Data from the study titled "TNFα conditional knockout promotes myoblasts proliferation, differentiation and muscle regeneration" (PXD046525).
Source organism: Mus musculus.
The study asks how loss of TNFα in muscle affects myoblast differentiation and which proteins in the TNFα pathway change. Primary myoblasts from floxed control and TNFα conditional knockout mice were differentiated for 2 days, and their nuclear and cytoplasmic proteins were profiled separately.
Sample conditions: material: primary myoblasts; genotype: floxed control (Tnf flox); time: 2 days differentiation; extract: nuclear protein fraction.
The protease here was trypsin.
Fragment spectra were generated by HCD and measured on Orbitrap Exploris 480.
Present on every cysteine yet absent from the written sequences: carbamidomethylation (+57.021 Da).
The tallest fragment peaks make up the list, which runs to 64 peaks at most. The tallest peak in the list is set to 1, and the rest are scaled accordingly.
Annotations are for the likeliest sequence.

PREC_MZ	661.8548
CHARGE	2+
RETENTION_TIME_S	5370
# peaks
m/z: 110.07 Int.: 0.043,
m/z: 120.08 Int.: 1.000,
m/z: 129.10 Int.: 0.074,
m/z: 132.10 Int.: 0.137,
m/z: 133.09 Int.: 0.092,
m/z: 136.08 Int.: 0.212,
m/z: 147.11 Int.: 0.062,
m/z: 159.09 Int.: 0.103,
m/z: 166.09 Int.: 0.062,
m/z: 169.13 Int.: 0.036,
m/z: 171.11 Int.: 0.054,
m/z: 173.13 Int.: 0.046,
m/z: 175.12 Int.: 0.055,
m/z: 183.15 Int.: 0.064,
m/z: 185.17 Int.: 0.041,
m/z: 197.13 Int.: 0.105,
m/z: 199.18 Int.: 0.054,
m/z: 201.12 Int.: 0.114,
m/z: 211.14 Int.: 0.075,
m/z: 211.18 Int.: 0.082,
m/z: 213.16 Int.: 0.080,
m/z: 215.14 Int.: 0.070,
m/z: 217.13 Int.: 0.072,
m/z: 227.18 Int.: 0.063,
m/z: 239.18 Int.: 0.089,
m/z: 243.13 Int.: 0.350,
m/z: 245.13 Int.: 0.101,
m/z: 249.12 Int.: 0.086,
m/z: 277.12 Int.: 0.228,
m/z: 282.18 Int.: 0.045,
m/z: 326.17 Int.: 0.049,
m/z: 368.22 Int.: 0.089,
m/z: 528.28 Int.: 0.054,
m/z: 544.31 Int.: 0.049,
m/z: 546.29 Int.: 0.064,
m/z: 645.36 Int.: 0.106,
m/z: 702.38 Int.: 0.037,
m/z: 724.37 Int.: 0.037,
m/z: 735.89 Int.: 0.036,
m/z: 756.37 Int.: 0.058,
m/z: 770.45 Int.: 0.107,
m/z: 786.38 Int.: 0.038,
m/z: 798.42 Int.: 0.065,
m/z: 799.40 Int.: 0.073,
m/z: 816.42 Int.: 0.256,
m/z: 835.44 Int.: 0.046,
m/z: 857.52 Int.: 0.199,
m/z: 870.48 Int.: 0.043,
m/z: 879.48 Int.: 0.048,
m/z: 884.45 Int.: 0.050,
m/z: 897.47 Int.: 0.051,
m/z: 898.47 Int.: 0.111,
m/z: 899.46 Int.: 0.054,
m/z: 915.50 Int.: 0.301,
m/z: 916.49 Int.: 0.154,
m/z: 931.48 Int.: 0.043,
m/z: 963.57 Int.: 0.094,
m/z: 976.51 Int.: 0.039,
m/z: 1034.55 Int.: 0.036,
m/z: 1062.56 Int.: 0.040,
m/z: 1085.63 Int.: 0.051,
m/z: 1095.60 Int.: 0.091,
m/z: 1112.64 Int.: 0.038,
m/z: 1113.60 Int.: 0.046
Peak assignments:
| m/z | ion |
|---|---|
| 132.10 | y1+ |
| 546.29 | b5+ |
| 645.36 | b6+ |
| 702.38 | b7+ |
| 816.42 | b8+ |
| 915.50 | b9+ |
| 1062.56 | b10+ |
| 243.13 | y2-H2O+ |
| 528.28 | b5-H2O+ |
| 798.42 | b8-H2O+ |
| 799.40 | b8-NH3+ |
| 897.47 | b9-H2O+ |
| 898.47 | b9-NH3+ |
| 171.11 | a2+ |
| 173.13 | internal SL-CO |
| 185.17 | internal LV-CO |
| 201.12 | internal SL |
| 213.16 | internal LV |
| 217.13 | internal PF-CO |
| 245.13 | internal PF |
| 249.12 | internal FE-CO |
| 277.12 | internal FE |
| 544.31 | internal PFSLV |
| 120.08 | imm(F) |
Proposed peptides:
#1 TPFSLVGNVFEL	0.99
PTMs: none
Molecular formula: C63H95N13O18
Explained intensity: 55%
Cleavages seen: 7 of 11
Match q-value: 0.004
From protein: Dolichyl-diphosphooligosaccharide--protein glycosyltransferase subunit 2 (Rpn2, Q9DBG6)
Position in protein: 323-334
Measured neutral mass: 1321.695 Da
Peptide ends: one end was not made by the enzyme